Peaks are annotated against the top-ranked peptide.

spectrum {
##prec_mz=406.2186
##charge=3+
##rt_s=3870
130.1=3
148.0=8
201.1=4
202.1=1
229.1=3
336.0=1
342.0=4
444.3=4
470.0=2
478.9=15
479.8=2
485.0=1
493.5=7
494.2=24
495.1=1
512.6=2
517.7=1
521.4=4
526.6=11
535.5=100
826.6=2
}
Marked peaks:
- 130.1: y1-H2O
- 148.0: y1
- 478.9: b8²⁺
- 526.6: b9-H2O²⁺
- 535.5: b9²⁺
Top hit: DKKQLIDDLE (prob. 0.60)
Measured neutral mass: 1215.634 Da

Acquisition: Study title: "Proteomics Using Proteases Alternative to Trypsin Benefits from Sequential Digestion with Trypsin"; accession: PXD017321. Sampled organism(s): Schizosaccharomyces pombe OY26. Conditions of this sample: strain: oy26; material: whole cell lysate; extract: in-gel digest with AspN. For digestion, Asp-N was used. Instrument: LTQ Orbitrap Elite, CID. MS2 resolution: low (0.5 m/z tolerance).